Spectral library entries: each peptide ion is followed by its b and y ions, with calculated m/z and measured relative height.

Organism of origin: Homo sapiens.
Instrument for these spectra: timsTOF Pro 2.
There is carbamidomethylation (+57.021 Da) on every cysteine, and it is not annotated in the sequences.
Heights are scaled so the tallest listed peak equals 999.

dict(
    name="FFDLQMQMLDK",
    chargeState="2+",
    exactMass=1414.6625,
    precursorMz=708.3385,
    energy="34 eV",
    peaks=[
    (410.171,619,"b3"),
    (506.264,632,"y4"),
    (634.323,557,"y5"),
    (651.314,291,"b5"),
    (765.363,519,"y6"),
    (893.422,152,"y7"),
    (1006.506,266,"y8"),
    (1041.453,999,"b8"),
    (1121.533,303,"y9"),
    (1154.537,126,"b9")
]
)

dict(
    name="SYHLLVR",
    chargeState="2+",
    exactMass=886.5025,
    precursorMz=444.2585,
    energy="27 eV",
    peaks=[
    (251.103,203,"b2"),
    (274.187,170,"y2"),
    (387.271,159,"y3"),
    (388.162,239,"b3"),
    (500.355,501,"y4"),
    (637.414,999,"y5"),
    (713.398,145,"b6")
]
)

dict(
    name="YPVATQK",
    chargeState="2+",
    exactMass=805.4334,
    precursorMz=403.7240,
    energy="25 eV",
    peaks=[
    (261.123,287,"b2"),
    (275.171,283,"y2"),
    (376.219,240,"y3"),
    (431.229,172,"b4"),
    (447.256,945,"y4"),
    (532.277,40,"b5"),
    (546.325,486,"y5"),
    (643.377,999,"y6")
]
)

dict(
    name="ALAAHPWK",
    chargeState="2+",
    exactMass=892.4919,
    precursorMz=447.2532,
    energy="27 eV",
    peaks=[
    (333.192,295,"y2"),
    (430.245,206,"y3"),
    (464.262,128,"b5"),
    (561.314,76,"b6"),
    (567.304,152,"y4"),
    (638.341,204,"y5"),
    (709.378,999,"y6"),
    (747.394,117,"b7"),
    (822.462,91,"y7")
]
)

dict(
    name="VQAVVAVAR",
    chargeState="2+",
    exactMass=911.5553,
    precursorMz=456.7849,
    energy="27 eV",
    peaks=[
    (228.134,73,"b2"),
    (299.171,175,"b3"),
    (345.224,59,"y3"),
    (398.240,43,"b4"),
    (416.262,152,"y4"),
    (515.330,344,"y5"),
    (568.345,38,"b6"),
    (614.398,395,"y6"),
    (667.414,53,"b7"),
    (685.436,999,"y7"),
    (813.494,122,"y8")
]
)

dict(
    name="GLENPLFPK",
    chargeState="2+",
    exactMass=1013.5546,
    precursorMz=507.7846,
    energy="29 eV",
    peaks=[
    (244.166,441,"y2"),
    (300.155,228,"b3"),
    (391.234,344,"y3"),
    (504.318,297,"y4"),
    (511.251,455,"b5"),
    (601.371,999,"y5"),
    (624.335,330,"b6"),
    (715.414,400,"y6"),
    (771.404,302,"b7"),
    (844.456,353,"y7")
]
)

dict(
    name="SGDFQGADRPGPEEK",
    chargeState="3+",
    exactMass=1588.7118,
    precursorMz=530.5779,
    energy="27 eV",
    peaks=[
    (260.088,417,"b3"),
    (406.717,161,"y7++"),
    (407.156,28,"b4"),
    (499.749,156,"y9++"),
    (502.251,186,"y4"),
    (528.259,999,"y10++"),
    (535.215,142,"b5"),
    (559.272,28,"y5"),
    (592.289,671,"y11++"),
    (656.325,184,"y6"),
    (665.823,901,"y12++"),
    (723.336,381,"y13++"),
    (751.847,759,"y14++"),
    (927.453,131,"y8"),
    (1055.512,28,"y10"),
    (1183.570,75,"y11"),
    (1185.528,36,"b12"),
    (1314.571,131,"b13")
]
)

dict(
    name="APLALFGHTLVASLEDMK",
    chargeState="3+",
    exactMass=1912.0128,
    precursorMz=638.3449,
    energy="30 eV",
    peaks=[
    (393.180,321,"y3"),
    (522.223,523,"y4"),
    (560.829,725,"b11++"),
    (635.307,131,"y5"),
    (722.339,321,"y6"),
    (724.366,547,"y13++"),
    (780.908,999,"y14++"),
    (793.376,559,"y7"),
    (816.427,619,"y15++"),
    (872.969,880,"y16++"),
    (908.499,321,"b9"),
    (1005.529,155,"y9"),
    (1021.583,274,"b10")
]
)

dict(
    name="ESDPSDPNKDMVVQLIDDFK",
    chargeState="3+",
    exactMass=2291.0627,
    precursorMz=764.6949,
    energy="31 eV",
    peaks=[
    (294.181,260,"y2"),
    (332.109,324,"b3"),
    (409.208,324,"y3"),
    (439.735,408,"y7++"),
    (489.269,999,"y8++"),
    (524.235,528,"y4"),
    (543.223,443,"b10++"),
    (608.743,535,"b11++"),
    (631.221,352,"b6"),
    (637.319,380,"y5"),
    (658.277,542,"b12++"),
    (707.811,380,"b13++"),
    (750.403,760,"y6"),
    (771.841,352,"b14++"),
    (828.383,500,"b15++"),
    (831.432,429,"y14++"),
    (878.462,324,"y7"),
    (884.925,415,"b16++"),
    (888.945,556,"y15++"),
    (977.530,422,"y8"),
    (980.988,605,"y17++"),
    (1038.501,345,"y18++"),
    (1076.599,317,"y9"),
    (1082.017,260,"y19++"),
    (1085.438,295,"b10"),
    (1216.479,317,"b11"),
    (1414.615,77,"b13")
]
)

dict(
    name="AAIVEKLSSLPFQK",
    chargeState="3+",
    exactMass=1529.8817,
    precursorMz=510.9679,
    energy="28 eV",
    peaks=[
    (256.166,62,"b3"),
    (260.150,825,"y4++"),
    (422.240,739,"y3"),
    (484.277,403,"b5"),
    (519.293,999,"y4"),
    (524.313,521,"y9++"),
    (588.835,490,"y10++"),
    (612.372,298,"b6"),
    (632.377,304,"y5"),
    (638.369,739,"y11++"),
    (694.911,800,"y12++"),
    (719.409,242,"y6"),
    (725.456,552,"b7"),
    (730.430,298,"y13++"),
    (806.441,931,"y7"),
    (812.488,180,"b8"),
    (899.520,285,"b9"),
    (919.525,397,"y8"),
    (1012.604,248,"b10"),
    (1047.620,323,"y9"),
    (1176.662,422,"y10"),
    (1275.731,168,"y11")
]
)

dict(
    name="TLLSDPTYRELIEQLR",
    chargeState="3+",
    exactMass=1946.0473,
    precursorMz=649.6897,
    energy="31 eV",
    peaks=[
    (215.139,177,"b2"),
    (328.223,208,"b3"),
    (415.255,134,"b4"),
    (416.262,174,"y3"),
    (530.282,272,"b5"),
    (545.304,186,"y4"),
    (645.340,73,"b11++"),
    (658.388,140,"y5"),
    (709.394,651,"y11++"),
    (766.907,477,"y12++"),
    (810.423,999,"y13++"),
    (866.965,892,"y14++"),
    (900.515,73,"y7"),
    (923.507,165,"y15++")
]
)

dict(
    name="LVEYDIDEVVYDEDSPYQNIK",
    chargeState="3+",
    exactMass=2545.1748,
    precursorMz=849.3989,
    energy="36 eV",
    peaks=[
    (213.160,313,"b2"),
    (260.197,197,"y2"),
    (342.202,328,"b3"),
    (374.240,449,"y3"),
    (381.711,399,"y6++"),
    (425.227,282,"y7++"),
    (502.298,368,"y4"),
    (505.266,217,"b4"),
    (604.775,232,"y10++"),
    (620.293,651,"b5"),
    (665.362,394,"y5"),
    (686.307,338,"y11++"),
    (733.377,227,"b6"),
    (735.841,156,"y12++"),
    (762.414,939,"y6"),
    (785.375,146,"y13++"),
    (848.404,419,"b7"),
    (849.446,434,"y7"),
    (849.896,293,"y14++"),
    (907.410,182,"y15++"),
    (963.952,333,"y16++"),
    (964.473,555,"y8"),
    (977.446,999,"b8"),
    (1021.465,50,"y17++"),
    (1076.515,444,"b9"),
    (1093.516,389,"y9"),
    (1102.997,348,"y18++"),
    (1167.518,404,"y19++"),
    (1175.583,267,"b10"),
    (1208.543,368,"y10"),
    (1338.646,131,"b11"),
    (1371.606,151,"y11")
]
)

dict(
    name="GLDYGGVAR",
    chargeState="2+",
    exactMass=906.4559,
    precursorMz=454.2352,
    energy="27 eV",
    peaks=[
    (246.156,168,"y2"),
    (286.140,118,"b3"),
    (345.224,381,"y3"),
    (402.246,289,"y4"),
    (459.267,527,"y5"),
    (563.246,108,"b6"),
    (622.331,999,"y6"),
    (737.358,851,"y7")
]
)

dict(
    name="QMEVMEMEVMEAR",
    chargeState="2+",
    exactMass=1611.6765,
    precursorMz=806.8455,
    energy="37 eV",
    peaks=[
    (375.199,422,"y3"),
    (389.149,525,"b3"),
    (488.217,566,"b4"),
    (506.239,443,"y4"),
    (605.308,865,"y5"),
    (619.258,515,"b5"),
    (734.350,762,"y6"),
    (748.300,566,"b6"),
    (865.391,556,"y7"),
    (879.341,494,"b7"),
    (994.433,999,"y8"),
    (1107.452,515,"b9"),
    (1125.474,566,"y9"),
    (1224.542,371,"y10"),
    (1238.492,360,"b10"),
    (1353.585,258,"y11")
]
)